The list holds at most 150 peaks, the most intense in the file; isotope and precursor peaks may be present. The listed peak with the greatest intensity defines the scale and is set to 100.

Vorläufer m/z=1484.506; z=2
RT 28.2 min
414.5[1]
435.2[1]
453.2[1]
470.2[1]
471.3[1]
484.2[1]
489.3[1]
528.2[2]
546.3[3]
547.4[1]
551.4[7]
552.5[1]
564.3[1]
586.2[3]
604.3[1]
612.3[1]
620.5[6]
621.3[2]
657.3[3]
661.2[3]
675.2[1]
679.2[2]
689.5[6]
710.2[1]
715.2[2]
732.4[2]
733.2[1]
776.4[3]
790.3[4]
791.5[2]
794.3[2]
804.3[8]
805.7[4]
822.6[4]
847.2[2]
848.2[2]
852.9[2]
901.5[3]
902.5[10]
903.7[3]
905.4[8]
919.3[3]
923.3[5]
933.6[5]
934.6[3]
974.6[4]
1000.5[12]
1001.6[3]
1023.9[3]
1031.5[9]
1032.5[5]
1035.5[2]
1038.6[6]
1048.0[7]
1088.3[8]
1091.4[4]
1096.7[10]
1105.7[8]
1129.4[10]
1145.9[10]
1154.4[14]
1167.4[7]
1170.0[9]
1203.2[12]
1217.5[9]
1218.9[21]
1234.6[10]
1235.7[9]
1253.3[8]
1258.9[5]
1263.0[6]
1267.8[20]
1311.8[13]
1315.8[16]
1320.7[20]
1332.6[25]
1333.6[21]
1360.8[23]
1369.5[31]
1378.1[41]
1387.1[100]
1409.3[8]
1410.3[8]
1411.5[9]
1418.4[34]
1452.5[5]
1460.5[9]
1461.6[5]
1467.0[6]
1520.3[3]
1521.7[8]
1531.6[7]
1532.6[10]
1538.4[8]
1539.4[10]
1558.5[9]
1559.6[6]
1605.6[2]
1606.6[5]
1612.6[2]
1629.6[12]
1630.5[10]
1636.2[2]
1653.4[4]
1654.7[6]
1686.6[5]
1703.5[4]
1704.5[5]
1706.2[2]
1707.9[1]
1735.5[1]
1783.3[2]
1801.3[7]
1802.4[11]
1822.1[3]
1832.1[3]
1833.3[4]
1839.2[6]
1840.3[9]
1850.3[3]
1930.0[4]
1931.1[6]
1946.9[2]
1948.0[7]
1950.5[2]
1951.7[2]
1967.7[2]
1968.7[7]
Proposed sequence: (tmt)-AIHS(ph)S(ph)DEGEDQAGDEDEDDEWDD
Certainty: 99%
Next best: none close
Elemental formula: C109[13C]4H161N28[15N]O61P2 | Calculated mass: 2966.9967 Da | Matched intensity: 46% | Bonds covered: 16 of 22 | Protein match: Actin nucleation-promoting factor WAS (WAS, P42768) | Neutral mass: 2966.997 Da
Interpreted peaks:
ion	m/z
y3	435.2
y4-H2O	546.3
y4-H2O M+1	547.4
b3	551.4
b3 M+1	552.5
y4	564.3
b4-H3PO4	620.5
b4-H3PO4 M+1	621.3
y5-H2O	661.2
y5	679.2
y6-H2O	776.4
y6	794.3
b6-H3PO4	902.5
y7-H2O	905.4
y7	923.3
b16-H3PO4^2+	974.6
b6	1000.5
b6 M+1	1001.6
b7-H3PO4	1031.5
b7-H3PO4 M+1	1032.5
b18-H3PO4^2+	1096.7
b7	1129.4
y9	1167.4
b19^2+	1203.2
b9-H3PO4	1217.5
b20^2+	1267.8
b21-H3PO4^2+	1311.8
b9	1315.8
b10-H3PO4	1332.6
b10-H3PO4 M+1	1333.6
b21^2+	1360.8
b22-H3PO4^2+	1369.5
y12	1410.3
y12 M+1	1411.5
b22^2+	1418.4
b11-H3PO4	1460.5
b11-H3PO4 M+1	1461.6
y13-NH3	1521.7
b12-H3PO4	1531.6
y13	1538.4
b11	1558.5
b11 M+1	1559.6
b12	1629.6
b12 M+1	1630.5
b13	1686.6
b16-H3PO4	1948.0
y17	1968.7

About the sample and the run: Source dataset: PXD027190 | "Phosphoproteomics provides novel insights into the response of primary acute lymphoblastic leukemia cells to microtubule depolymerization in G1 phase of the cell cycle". Sample from Homo sapiens. Sample conditions: strain: ALL-5 primary acute lymphoblastic leukemia cells; material: cells (G1 phase, elutriated); health: acute lymphoblastic leukemia; medium: Iscove's Modified Dulbecco's Medium with supplements; extract: phosphopeptide enriched (TiO2 and Fe-NTA). Proteins were proteolysed with trypsin. The spectra were recorded on Orbitrap Fusion Lumos. Expect fragment mass errors of up to 0.5 m/z.